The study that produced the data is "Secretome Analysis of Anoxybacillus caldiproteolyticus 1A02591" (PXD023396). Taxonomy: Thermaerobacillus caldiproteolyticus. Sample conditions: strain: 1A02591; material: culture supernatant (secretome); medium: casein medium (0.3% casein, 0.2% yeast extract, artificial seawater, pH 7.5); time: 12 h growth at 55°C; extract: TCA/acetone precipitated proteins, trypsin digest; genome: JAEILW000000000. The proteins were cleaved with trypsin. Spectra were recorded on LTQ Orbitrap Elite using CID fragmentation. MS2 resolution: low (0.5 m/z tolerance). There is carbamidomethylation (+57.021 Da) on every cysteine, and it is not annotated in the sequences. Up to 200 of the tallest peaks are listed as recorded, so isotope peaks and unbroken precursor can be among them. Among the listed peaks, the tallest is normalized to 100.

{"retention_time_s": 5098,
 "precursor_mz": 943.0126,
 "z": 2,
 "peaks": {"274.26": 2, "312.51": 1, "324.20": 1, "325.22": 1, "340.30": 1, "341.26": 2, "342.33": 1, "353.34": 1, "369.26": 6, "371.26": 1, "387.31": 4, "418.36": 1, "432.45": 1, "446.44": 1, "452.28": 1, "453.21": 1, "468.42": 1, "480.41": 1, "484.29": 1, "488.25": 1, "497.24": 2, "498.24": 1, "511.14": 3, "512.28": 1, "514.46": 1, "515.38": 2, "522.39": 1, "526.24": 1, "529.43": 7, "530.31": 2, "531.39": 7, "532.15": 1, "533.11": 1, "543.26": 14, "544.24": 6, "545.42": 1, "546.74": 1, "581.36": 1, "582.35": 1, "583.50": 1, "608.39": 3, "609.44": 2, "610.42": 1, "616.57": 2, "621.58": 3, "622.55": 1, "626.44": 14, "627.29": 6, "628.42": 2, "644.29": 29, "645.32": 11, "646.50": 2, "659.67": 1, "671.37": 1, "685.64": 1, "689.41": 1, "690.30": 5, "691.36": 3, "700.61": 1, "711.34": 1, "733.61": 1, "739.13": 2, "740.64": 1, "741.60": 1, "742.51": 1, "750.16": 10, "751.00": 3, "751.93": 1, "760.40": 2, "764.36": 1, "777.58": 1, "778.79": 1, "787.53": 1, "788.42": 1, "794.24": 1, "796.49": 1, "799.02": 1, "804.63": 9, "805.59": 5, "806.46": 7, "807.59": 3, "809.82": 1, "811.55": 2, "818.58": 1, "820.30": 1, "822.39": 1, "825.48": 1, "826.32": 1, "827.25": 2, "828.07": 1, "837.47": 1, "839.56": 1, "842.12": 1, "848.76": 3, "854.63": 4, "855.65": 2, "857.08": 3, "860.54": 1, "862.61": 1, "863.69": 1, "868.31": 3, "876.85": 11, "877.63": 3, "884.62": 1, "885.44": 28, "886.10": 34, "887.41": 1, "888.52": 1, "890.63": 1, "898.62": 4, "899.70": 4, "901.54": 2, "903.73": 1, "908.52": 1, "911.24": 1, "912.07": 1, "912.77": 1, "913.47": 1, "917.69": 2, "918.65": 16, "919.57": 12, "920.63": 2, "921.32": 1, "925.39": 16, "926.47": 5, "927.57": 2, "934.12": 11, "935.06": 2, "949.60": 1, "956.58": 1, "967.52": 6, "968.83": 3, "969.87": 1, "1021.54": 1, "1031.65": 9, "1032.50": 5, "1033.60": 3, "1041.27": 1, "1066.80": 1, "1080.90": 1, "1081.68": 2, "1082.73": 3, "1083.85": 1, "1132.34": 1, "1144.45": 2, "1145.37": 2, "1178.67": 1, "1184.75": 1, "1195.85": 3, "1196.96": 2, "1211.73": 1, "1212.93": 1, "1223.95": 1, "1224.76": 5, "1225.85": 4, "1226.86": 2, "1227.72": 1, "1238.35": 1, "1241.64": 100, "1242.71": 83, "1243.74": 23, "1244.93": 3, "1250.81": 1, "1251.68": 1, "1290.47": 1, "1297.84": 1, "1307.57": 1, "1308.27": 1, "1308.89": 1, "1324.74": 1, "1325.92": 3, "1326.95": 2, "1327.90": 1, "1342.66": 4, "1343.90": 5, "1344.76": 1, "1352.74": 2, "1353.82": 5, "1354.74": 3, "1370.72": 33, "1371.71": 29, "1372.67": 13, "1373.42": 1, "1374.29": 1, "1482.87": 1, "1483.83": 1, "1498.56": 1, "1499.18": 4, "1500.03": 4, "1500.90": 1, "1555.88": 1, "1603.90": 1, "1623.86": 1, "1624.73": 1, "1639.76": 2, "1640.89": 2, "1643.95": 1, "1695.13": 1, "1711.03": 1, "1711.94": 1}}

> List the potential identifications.
#1 DGTLKEPLLNNFPSIAR	secure

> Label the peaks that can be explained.
543.26 y5
690.30 y6
918.65 y8
1031.65 y9
1241.64 y11
621.58 y11++
1370.72 y12
750.16 y13++
806.46 y14++
857.08 y15++
885.44 y16++
387.31 b4
515.38 b5
644.29 b6
967.52 b9
1081.68 b10
1342.66 b12
341.26 y3-H2O
1352.74 y12-H2O
369.26 b4-H2O
934.12 p-H2O++
544.24 y5 isotope
645.32 b6 isotope
691.36 y6 isotope
919.57 y8 isotope
1032.50 y9 isotope
1242.71 y11 isotope
1371.71 y12 isotope

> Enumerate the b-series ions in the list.
b4, b5, b6, b9, b10 and b12.

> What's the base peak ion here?
m/z 1241.64 is y11: the last 11 residues (PLLNNFPSIAR), charge 1+.